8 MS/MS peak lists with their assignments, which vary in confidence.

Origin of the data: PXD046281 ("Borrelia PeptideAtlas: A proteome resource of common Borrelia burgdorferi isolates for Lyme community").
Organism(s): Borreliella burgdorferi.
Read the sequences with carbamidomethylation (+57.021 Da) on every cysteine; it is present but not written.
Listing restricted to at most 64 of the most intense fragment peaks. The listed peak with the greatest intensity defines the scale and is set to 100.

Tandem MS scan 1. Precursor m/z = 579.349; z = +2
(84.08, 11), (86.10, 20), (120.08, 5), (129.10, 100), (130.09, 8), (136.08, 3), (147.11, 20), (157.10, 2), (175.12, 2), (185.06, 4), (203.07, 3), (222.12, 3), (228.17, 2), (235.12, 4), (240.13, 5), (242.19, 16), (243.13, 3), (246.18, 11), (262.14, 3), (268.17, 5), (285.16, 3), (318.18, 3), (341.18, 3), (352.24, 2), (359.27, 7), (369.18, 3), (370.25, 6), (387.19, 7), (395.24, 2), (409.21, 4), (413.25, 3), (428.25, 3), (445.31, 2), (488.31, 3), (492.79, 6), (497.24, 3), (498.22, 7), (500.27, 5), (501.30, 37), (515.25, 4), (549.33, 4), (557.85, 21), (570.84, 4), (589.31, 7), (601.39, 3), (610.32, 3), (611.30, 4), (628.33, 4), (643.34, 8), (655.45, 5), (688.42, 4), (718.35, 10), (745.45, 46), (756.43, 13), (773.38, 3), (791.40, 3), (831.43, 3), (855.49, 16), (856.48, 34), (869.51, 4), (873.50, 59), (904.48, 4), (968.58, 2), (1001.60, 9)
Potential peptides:
  [Acetyl]-IKQGSLEIVK at M+1 - good
Annotated peaks:
(84.08, 11) = imm. K-17, (86.10, 20) = imm. L/I, (120.08, 5) = ?, (129.10, 100) = y1-18, (130.09, 8) = y1-17, (136.08, 3) = ?, (147.11, 20) = y1, (157.10, 2) = ?, (175.12, 2) = ?, (185.06, 4) = ?, (203.07, 3) = ?, (222.12, 3) = ?, (228.17, 2) = y2-18, (235.12, 4) = ?, (240.13, 5) = ?, (242.19, 16) = ?, (243.13, 3) = internal-LE, (246.18, 11) = y2, (262.14, 3) = ?, (268.17, 5) = ?, (285.16, 3) = ?, (318.18, 3) = ?, (341.18, 3) = ?, (352.24, 2) = ?, (359.27, 7) = y3, (369.18, 3) = ?, (370.25, 6) = ?, (387.19, 7) = internal-GSLE, (395.24, 2) = ?, (409.21, 4) = ?, (413.25, 3) = ?, (428.25, 3) = y8-18^2, (445.31, 2) = ?, (488.31, 3) = y4, (492.79, 6) = y9-17^2, (497.24, 3) = ?, (498.22, 7) = ?, (500.27, 5) = ?, (501.30, 37) = y9^2, (515.25, 4) = ?, (549.33, 4) = ?, (557.85, 21) = ?, (570.84, 4) = ?, (589.31, 7) = ?, (601.39, 3) = y5, (610.32, 3) = ?, (611.30, 4) = ?, (628.33, 4) = ?, (643.34, 8) = ?, (655.45, 5) = ?, (688.42, 4) = y6, (718.35, 10) = ?, (745.45, 46) = y7, (756.43, 13) = ?, (773.38, 3) = ?, (791.40, 3) = ?, (831.43, 3) = ?, (855.49, 16) = y8-18, (856.48, 34) = y8-17, (869.51, 4) = ?, (873.50, 59) = y8, (904.48, 4) = ?, (968.58, 2) = ?, (1001.60, 9) = y9

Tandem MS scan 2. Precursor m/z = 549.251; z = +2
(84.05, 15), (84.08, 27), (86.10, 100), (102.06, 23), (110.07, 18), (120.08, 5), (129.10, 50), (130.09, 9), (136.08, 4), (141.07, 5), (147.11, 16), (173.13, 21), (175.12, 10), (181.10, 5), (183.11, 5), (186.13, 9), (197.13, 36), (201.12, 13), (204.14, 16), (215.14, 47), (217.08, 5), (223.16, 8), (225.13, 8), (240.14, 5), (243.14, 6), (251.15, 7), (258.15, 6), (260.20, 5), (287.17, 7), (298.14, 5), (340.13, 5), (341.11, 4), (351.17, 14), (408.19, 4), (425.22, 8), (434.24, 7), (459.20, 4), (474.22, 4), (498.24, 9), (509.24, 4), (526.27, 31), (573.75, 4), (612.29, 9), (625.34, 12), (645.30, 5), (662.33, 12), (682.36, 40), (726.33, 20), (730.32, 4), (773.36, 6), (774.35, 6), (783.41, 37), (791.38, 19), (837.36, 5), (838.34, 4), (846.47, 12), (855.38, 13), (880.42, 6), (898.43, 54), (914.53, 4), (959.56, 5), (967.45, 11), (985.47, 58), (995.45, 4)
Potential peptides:
  ELENNFM[Oxidation]GK - firm
Annotated peaks:
(84.05, 15) = imm. E-18, (84.08, 27) = imm. K-17, (86.10, 100) = imm. L/I, (102.06, 23) = a1, (110.07, 18) = ?, (120.08, 5) = imm. F, (129.10, 50) = y1-18, (130.09, 9) = y1-17, (136.08, 4) = ?, (141.07, 5) = ?, (147.11, 16) = y1, (173.13, 21) = ?, (175.12, 10) = ?, (181.10, 5) = ?, (183.11, 5) = ?, (186.13, 9) = y2-18, (197.13, 36) = ?, (201.12, 13) = ?, (204.14, 16) = y2, (215.14, 47) = a2, (217.08, 5) = ?, (223.16, 8) = ?, (225.13, 8) = b2-18, (240.14, 5) = ?, (243.14, 6) = b2, (251.15, 7) = ?, (258.15, 6) = ?, (260.20, 5) = ?, (287.17, 7) = y3-64, (298.14, 5) = ?, (340.13, 5) = ?, (341.11, 4) = ?, (351.17, 14) = y3, (408.19, 4) = ?, (425.22, 8) = ?, (434.24, 7) = y4-64, (459.20, 4) = ?, (474.22, 4) = ?, (498.24, 9) = y4, (509.24, 4) = ?, (526.27, 31) = ?, (573.75, 4) = ?, (612.29, 9) = y5, (625.34, 12) = ?, (645.30, 5) = ?, (662.33, 12) = y6-64, (682.36, 40) = ?, (726.33, 20) = y6, (730.32, 4) = ?, (773.36, 6) = ?, (774.35, 6) = ?, (783.41, 37) = ?, (791.38, 19) = y7-64, (837.36, 5) = y7-18, (838.34, 4) = y7-17, (846.47, 12) = ?, (855.38, 13) = y7, (880.42, 6) = ?, (898.43, 54) = ?, (914.53, 4) = ?, (959.56, 5) = ?, (967.45, 11) = ?, (985.47, 58) = ?, (995.45, 4) = ?

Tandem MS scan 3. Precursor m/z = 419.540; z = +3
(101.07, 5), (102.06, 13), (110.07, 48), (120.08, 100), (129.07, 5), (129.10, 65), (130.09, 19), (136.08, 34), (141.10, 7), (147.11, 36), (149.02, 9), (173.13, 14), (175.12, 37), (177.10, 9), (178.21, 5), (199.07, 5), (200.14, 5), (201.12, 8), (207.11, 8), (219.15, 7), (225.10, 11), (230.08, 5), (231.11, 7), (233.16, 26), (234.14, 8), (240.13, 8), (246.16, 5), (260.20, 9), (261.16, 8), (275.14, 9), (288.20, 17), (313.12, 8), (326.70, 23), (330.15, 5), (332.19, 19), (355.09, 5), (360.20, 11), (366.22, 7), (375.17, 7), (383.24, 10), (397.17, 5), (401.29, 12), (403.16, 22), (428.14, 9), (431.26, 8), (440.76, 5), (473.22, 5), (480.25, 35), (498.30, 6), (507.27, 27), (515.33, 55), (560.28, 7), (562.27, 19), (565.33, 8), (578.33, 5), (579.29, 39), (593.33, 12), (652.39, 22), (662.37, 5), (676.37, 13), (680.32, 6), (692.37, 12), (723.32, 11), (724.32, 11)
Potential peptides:
  M[Oxidation]DNDLHNILR - firm
Annotated peaks:
(101.07, 5) = ?, (102.06, 13) = ?, (110.07, 48) = imm. H, (120.08, 100) = ?, (129.07, 5) = ?, (129.10, 65) = ?, (130.09, 19) = ?, (136.08, 34) = ?, (141.10, 7) = ?, (147.11, 36) = ?, (149.02, 9) = ?, (173.13, 14) = ?, (175.12, 37) = y1, (177.10, 9) = ?, (178.21, 5) = ?, (199.07, 5) = b2-64, (200.14, 5) = ?, (201.12, 8) = ?, (207.11, 8) = ?, (219.15, 7) = ?, (225.10, 11) = ?, (230.08, 5) = ?, (231.11, 7) = ?, (233.16, 26) = ?, (234.14, 8) = ?, (240.13, 8) = ?, (246.16, 5) = ?, (260.20, 9) = ?, (261.16, 8) = ?, (275.14, 9) = ?, (288.20, 17) = y2, (313.12, 8) = b3-64, (326.70, 23) = y5^2, (330.15, 5) = ?, (332.19, 19) = ?, (355.09, 5) = ?, (360.20, 11) = ?, (366.22, 7) = ?, (375.17, 7) = ?, (383.24, 10) = y6^2, (397.17, 5) = ?, (401.29, 12) = y3, (403.16, 22) = ?, (428.14, 9) = b4-64, (431.26, 8) = ?, (440.76, 5) = y7^2, (473.22, 5) = ?, (480.25, 35) = ?, (498.30, 6) = y4-17, (507.27, 27) = ?, (515.33, 55) = y4, (560.28, 7) = ?, (562.27, 19) = ?, (565.33, 8) = ?, (578.33, 5) = ?, (579.29, 39) = ?, (593.33, 12) = ?, (652.39, 22) = y5, (662.37, 5) = ?, (676.37, 13) = ?, (680.32, 6) = ?, (692.37, 12) = ?, (723.32, 11) = ?, (724.32, 11) = ?

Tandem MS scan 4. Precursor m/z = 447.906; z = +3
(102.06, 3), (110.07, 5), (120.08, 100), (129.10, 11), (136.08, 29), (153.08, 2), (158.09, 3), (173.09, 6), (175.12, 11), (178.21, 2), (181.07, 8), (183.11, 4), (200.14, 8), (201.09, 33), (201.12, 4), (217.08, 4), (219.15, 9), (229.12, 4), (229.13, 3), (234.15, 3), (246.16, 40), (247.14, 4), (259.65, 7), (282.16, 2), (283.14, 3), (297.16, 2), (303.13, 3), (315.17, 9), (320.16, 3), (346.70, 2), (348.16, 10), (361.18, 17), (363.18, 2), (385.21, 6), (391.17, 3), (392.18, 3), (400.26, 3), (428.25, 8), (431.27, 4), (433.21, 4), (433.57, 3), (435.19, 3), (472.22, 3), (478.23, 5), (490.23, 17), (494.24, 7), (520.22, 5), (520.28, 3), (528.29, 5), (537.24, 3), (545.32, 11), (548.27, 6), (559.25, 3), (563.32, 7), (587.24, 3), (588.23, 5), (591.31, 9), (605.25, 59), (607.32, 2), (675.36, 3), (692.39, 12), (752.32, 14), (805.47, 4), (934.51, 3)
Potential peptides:
  [Acetyl]-HN[Deamidated]IEIFNQKR - tentative
  [Acetyl]-HNIEIFNQKR at M+1 - tentative
A deamidated peptide is hard to tell from a heavier isotope of the unmodified one.
Annotated peaks (top candidate):
(102.06, 3) = imm. E, (110.07, 5) = imm. H, (120.08, 100) = imm. F, (129.10, 11) = ?, (136.08, 29) = ?, (153.08, 2) = ?, (158.09, 3) = y1-17, (173.09, 6) = ?, (175.12, 11) = y1, (178.21, 2) = ?, (181.07, 8) = ?, (183.11, 4) = ?, (200.14, 8) = ?, (201.09, 33) = ?, (201.12, 4) = ?, (217.08, 4) = ?, (219.15, 9) = ?, (229.12, 4) = ?, (229.13, 3) = ?, (234.15, 3) = ?, (246.16, 40) = ?, (247.14, 4) = ?, (259.65, 7) = ?, (282.16, 2) = ?, (283.14, 3) = ?, (297.16, 2) = ?, (303.13, 3) = ?, (315.17, 9) = ?, (320.16, 3) = ?, (346.70, 2) = y5^2, (348.16, 10) = ?, (361.18, 17) = ?, (363.18, 2) = ?, (385.21, 6) = ?, (391.17, 3) = ?, (392.18, 3) = ?, (400.26, 3) = ?, (428.25, 8) = ?, (431.27, 4) = y3, (433.21, 4) = ?, (433.57, 3) = ?, (435.19, 3) = ?, (472.22, 3) = ?, (478.23, 5) = ?, (490.23, 17) = ?, (494.24, 7) = ?, (520.22, 5) = ?, (520.28, 3) = ?, (528.29, 5) = y4-17, (537.24, 3) = ?, (545.32, 11) = y4, (548.27, 6) = ?, (559.25, 3) = ?, (563.32, 7) = ?, (587.24, 3) = ?, (588.23, 5) = ?, (591.31, 9) = ?, (605.25, 59) = ?, (607.32, 2) = ?, (675.36, 3) = y5-17, (692.39, 12) = y5, (752.32, 14) = ?, (805.47, 4) = y6, (934.51, 3) = y7

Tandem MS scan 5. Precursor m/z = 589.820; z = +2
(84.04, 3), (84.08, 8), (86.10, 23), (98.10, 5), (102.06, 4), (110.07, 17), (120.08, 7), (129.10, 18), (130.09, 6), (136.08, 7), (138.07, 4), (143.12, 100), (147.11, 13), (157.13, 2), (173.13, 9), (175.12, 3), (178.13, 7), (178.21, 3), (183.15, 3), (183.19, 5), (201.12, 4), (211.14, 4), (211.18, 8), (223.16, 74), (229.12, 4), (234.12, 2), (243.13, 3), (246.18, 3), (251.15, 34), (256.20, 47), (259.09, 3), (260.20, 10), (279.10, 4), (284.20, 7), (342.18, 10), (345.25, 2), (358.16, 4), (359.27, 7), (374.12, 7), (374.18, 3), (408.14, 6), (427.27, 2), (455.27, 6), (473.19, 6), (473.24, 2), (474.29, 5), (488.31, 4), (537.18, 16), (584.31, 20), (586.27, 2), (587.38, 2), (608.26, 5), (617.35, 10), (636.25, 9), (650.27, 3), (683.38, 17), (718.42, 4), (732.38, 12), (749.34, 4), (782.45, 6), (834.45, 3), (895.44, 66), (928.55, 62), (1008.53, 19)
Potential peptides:
  [Acetyl]-KIYEN[Deamidated]LN[Deamidated]LK - good
  K[Acetyl]IYEN[Deamidated]LN[Deamidated]LK - speculative
The site of the modification is ambiguous.
Annotated peaks (top candidate):
(84.04, 3) = imm. E-18, (84.08, 8) = imm. K-17, (86.10, 23) = imm. L/I, (98.10, 5) = ?, (102.06, 4) = imm. E, (110.07, 17) = ?, (120.08, 7) = ?, (129.10, 18) = y1-18, (130.09, 6) = y1-17, (136.08, 7) = imm. Y, (138.07, 4) = ?, (143.12, 100) = a1, (147.11, 13) = y1, (157.13, 2) = ?, (173.13, 9) = ?, (175.12, 3) = ?, (178.13, 7) = ?, (178.21, 3) = ?, (183.15, 3) = ?, (183.19, 5) = ?, (201.12, 4) = internal-N[Deamidated]L-28, (211.14, 4) = ?, (211.18, 8) = ?, (223.16, 74) = ?, (229.12, 4) = internal-N[Deamidated]L, (234.12, 2) = ?, (243.13, 3) = ?, (246.18, 3) = ?, (251.15, 34) = ?, (256.20, 47) = a2, (259.09, 3) = ?, (260.20, 10) = y2, (279.10, 4) = ?, (284.20, 7) = b2, (342.18, 10) = ?, (345.25, 2) = ?, (358.16, 4) = internal-EN[Deamidated]L, (359.27, 7) = ?, (374.12, 7) = ?, (374.18, 3) = ?, (408.14, 6) = internal-YEN[Deamidated], (427.27, 2) = ?, (455.27, 6) = ?, (473.19, 6) = internal-EN[Deamidated]LN[Deamidated], (473.24, 2) = ?, (474.29, 5) = ?, (488.31, 4) = y4, (537.18, 16) = ?, (584.31, 20) = ?, (586.27, 2) = ?, (587.38, 2) = ?, (608.26, 5) = ?, (617.35, 10) = ?, (636.25, 9) = ?, (650.27, 3) = ?, (683.38, 17) = ?, (718.42, 4) = ?, (732.38, 12) = y6, (749.34, 4) = ?, (782.45, 6) = ?, (834.45, 3) = ?, (895.44, 66) = y7, (928.55, 62) = ?, (1008.53, 19) = y8

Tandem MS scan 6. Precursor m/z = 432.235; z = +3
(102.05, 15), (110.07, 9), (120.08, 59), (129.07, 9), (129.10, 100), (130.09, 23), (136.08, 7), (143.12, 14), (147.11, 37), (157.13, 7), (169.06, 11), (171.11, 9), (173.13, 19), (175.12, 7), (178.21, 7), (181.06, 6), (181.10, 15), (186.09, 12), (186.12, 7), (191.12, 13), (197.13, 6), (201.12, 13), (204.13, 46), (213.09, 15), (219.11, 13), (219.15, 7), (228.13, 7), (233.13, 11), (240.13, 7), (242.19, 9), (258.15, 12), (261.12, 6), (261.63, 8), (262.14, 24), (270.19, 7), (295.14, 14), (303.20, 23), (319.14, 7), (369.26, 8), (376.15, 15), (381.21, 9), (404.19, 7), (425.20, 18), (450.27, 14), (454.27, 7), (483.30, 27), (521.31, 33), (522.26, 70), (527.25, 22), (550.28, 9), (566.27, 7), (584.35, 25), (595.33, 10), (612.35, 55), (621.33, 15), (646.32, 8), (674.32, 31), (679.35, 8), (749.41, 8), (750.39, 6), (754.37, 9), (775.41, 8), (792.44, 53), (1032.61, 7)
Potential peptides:
  M[Oxidation]NGIIKVPYDK at M+1 - firm
Annotated peaks:
(102.05, 15) = ?, (110.07, 9) = ?, (120.08, 59) = ?, (129.07, 9) = ?, (129.10, 100) = y1-18, (130.09, 23) = y1-17, (136.08, 7) = imm. Y, (143.12, 14) = ?, (147.11, 37) = y1, (157.13, 7) = ?, (169.06, 11) = ?, (171.11, 9) = ?, (173.13, 19) = ?, (175.12, 7) = ?, (178.21, 7) = ?, (181.06, 6) = ?, (181.10, 15) = ?, (186.09, 12) = ?, (186.12, 7) = ?, (191.12, 13) = ?, (197.13, 6) = ?, (201.12, 13) = ?, (204.13, 46) = ?, (213.09, 15) = ?, (219.11, 13) = ?, (219.15, 7) = ?, (228.13, 7) = ?, (233.13, 11) = ?, (240.13, 7) = ?, (242.19, 9) = ?, (258.15, 12) = ?, (261.12, 6) = ?, (261.63, 8) = y4^2, (262.14, 24) = y2, (270.19, 7) = ?, (295.14, 14) = ?, (303.20, 23) = ?, (319.14, 7) = ?, (369.26, 8) = ?, (376.15, 15) = internal-PYD, (381.21, 9) = ?, (404.19, 7) = ?, (425.20, 18) = y3, (450.27, 14) = ?, (454.27, 7) = ?, (483.30, 27) = ?, (521.31, 33) = ?, (522.26, 70) = y4, (527.25, 22) = ?, (550.28, 9) = ?, (566.27, 7) = ?, (584.35, 25) = ?, (595.33, 10) = ?, (612.35, 55) = ?, (621.33, 15) = y5, (646.32, 8) = ?, (674.32, 31) = ?, (679.35, 8) = ?, (749.41, 8) = ?, (750.39, 6) = ?, (754.37, 9) = ?, (775.41, 8) = ?, (792.44, 53) = ?, (1032.61, 7) = y9

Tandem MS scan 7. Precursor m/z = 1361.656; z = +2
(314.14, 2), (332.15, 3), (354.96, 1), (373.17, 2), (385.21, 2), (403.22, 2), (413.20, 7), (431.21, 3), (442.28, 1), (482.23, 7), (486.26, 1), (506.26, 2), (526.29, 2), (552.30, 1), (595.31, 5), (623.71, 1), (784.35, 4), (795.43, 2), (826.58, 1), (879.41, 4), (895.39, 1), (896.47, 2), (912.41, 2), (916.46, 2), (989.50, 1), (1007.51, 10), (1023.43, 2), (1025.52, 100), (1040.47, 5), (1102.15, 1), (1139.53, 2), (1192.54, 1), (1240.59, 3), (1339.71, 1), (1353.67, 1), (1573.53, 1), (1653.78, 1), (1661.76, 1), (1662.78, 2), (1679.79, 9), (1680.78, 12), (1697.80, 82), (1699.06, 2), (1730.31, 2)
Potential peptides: unknown

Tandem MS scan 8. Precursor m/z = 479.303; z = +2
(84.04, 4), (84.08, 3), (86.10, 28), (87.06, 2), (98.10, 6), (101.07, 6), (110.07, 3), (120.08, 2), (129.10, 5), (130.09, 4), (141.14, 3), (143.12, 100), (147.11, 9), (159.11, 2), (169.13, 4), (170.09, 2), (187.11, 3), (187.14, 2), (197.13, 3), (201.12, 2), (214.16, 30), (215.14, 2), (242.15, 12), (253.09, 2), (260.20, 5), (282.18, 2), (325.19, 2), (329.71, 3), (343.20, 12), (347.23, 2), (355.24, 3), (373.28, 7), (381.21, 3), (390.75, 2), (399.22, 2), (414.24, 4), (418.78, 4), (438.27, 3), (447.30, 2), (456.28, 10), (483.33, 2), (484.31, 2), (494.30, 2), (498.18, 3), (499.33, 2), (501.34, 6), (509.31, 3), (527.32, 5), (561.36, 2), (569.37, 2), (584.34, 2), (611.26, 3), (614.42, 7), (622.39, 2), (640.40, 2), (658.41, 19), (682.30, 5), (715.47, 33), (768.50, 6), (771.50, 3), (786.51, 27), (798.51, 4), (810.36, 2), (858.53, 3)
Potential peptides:
  [Acetyl]-KATLKNLK - good
Annotated peaks:
(84.04, 4) = ?, (84.08, 3) = imm. K-17, (86.10, 28) = imm. L/I, (87.06, 2) = imm. N, (98.10, 6) = ?, (101.07, 6) = ?, (110.07, 3) = ?, (120.08, 2) = ?, (129.10, 5) = y1-18, (130.09, 4) = y1-17, (141.14, 3) = ?, (143.12, 100) = a1, (147.11, 9) = y1, (159.11, 2) = ?, (169.13, 4) = ?, (170.09, 2) = ?, (187.11, 3) = ?, (187.14, 2) = internal-TL-28, (197.13, 3) = internal-TL-18, (201.12, 2) = ?, (214.16, 30) = a2, (215.14, 2) = internal-TL, (242.15, 12) = b2, (253.09, 2) = ?, (260.20, 5) = y2, (282.18, 2) = ?, (325.19, 2) = b3-18, (329.71, 3) = ?, (343.20, 12) = b3, (347.23, 2) = ?, (355.24, 3) = ?, (373.28, 7) = ?, (381.21, 3) = ?, (390.75, 2) = ?, (399.22, 2) = ?, (414.24, 4) = ?, (418.78, 4) = ?, (438.27, 3) = b4-18, (447.30, 2) = ?, (456.28, 10) = b4, (483.33, 2) = ?, (484.31, 2) = ?, (494.30, 2) = ?, (498.18, 3) = ?, (499.33, 2) = ?, (501.34, 6) = ?, (509.31, 3) = ?, (527.32, 5) = ?, (561.36, 2) = ?, (569.37, 2) = ?, (584.34, 2) = ?, (611.26, 3) = ?, (614.42, 7) = ?, (622.39, 2) = ?, (640.40, 2) = ?, (658.41, 19) = ?, (682.30, 5) = ?, (715.47, 33) = ?, (768.50, 6) = ?, (771.50, 3) = ?, (786.51, 27) = ?, (798.51, 4) = ?, (810.36, 2) = ?, (858.53, 3) = ?